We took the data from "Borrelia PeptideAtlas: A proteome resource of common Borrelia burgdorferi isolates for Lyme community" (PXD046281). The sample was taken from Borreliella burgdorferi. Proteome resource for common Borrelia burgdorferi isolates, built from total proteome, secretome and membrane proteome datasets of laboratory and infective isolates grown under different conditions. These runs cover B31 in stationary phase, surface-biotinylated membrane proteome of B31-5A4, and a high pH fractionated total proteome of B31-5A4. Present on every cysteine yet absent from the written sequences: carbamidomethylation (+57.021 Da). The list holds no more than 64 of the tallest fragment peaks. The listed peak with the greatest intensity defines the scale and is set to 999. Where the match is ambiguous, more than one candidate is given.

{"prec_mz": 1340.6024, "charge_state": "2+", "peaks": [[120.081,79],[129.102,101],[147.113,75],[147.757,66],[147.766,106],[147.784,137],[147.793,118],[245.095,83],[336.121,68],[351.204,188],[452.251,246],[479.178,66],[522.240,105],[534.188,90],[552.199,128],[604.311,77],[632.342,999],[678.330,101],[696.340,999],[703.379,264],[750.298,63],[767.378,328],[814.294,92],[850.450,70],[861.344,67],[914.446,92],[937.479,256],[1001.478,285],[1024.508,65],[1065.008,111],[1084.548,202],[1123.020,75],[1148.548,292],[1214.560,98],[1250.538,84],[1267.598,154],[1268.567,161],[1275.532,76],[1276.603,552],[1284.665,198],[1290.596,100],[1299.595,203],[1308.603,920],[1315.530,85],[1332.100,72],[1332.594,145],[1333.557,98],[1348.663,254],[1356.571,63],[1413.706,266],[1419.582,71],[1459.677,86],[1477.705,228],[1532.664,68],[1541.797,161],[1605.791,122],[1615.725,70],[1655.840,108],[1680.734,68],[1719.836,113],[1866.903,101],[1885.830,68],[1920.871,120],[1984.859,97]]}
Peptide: STM(ox)TDFDFNKESLFSFAPM(ox)TGFK
Reliability: 99%
Next best: n/a
Modified residues: oxidation on M3 and oxidation on M19; Molecular formula: C121H174N26O39S2; Observed mass: 2679.190 Da; Residues whose order the peaks leave open: S1-M3, T4-D5, F6-D7, P18-M19, G21-F22
Matched peaks: 147.113 = y1, 351.204 = y3, 452.251 = y4, 696.340 = y6, 767.378 = y7, 914.446 = y8, 1001.478 = y9, 1148.548 = y10, 1348.663 = y12, 1477.705 = y13, 1605.791 = y14, 1719.836 = y15, 1866.903 = y16, 1065.008 = y18 2+, 336.121 = b3, 552.199 = b5, 814.294 = b7, 1419.582 = b12, 1532.664 = b13, 1984.859 = b17, 129.102 = y1-H2O, 632.342 = y6-CH4SO, 678.330 = y6-H2O, 703.379 = y7-CH4SO, 850.450 = y8-CH4SO, 937.479 = y9-CH4SO, 1084.548 = y10-CH4SO, 1284.665 = y12-CH4SO, 1413.706 = y13-CH4SO, 1541.797 = y14-CH4SO, 1655.840 = y15-CH4SO, 534.188 = b5-H2O, 750.298 = b7-CH4SO, 1315.530 = b11-NH3, 1615.725 = b14-CH4SO, 1920.871 = b17-CH4SO, 1308.603 = parent-CH4SO 2+, 1332.100 = parent-NH3 2+, 245.095 = int(PM(ox)), 479.178 = int(TDFD), 120.081 = immonium F, 1332.594 = parent-NH3 2+ M+1